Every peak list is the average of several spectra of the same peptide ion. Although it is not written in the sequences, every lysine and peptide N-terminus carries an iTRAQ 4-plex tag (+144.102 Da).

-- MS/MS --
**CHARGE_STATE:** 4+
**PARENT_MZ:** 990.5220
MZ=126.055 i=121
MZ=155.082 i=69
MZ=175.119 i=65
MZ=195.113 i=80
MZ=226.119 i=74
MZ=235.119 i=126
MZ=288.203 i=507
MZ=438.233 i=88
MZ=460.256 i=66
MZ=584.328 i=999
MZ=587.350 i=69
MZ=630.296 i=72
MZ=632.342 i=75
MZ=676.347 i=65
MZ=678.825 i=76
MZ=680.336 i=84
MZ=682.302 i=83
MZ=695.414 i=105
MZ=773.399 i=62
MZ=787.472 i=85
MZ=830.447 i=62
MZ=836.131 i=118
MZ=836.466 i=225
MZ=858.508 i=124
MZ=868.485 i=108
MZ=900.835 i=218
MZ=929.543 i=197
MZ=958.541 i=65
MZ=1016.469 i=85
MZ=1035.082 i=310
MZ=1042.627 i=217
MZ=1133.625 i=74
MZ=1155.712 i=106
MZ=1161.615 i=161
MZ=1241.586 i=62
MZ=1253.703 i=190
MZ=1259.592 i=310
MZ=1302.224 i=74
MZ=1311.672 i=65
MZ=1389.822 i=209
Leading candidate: REAT[Phospho]PPGTPGAPPPPATAPGPGGATAAPHLLAASILADLR (0.85); or REATPPGT[Phospho]PGAPPPPATAPGPGGATAAPHLLAASILADLR (0.05)
Modified residues: phosphorylation on T4
Molecular formula: C170[13C]3H281N49[15N]O54P
Calculated monoisotopic mass: 3958.0588 Da
Cleavages seen: 14 of 39
Protein: Krueppel-like factor 16 (Klf16, P58334)
Location: 48-87
Species: Mus musculus
Order not fixed by the main ion series: R1-T4, P5-A11, P14-A18, P19-A27, P28-H29, S34-I35, L36-D38
Peak annotations (top candidate): 155.08 = PG internal | 175.12 = y1 | 195.11 = PP internal | 226.12 = PGA internal | 235.12 = PH internal | 288.20 = y2 | 438.23 = PPATA internal | 460.26 = PPPPA internal | 584.33 = b4-H3PO4 | 587.35 = y5 | 630.30 = b11++ | 678.83 = b12++ | 682.30 = b4 | 695.41 = y13++ | 787.47 = y7 | 836.13 = y27+++ | 836.47 = y27+++ isotope | 858.51 = y8 | 868.49 = y28+++ | 900.84 = y29+++ | 929.54 = y9 | 1016.47 = b8-H2O | 1035.08 = y22++ | 1042.63 = y10 | 1155.71 = y11 | 1161.62 = b11-H3PO4 | 1241.59 = b11-H2O | 1253.70 = y27++ | 1259.59 = b11 | 1302.22 = y28++ | 1389.82 = y13

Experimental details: The analysed material came from Mus musculus. How were the ions fragmented? By HCD.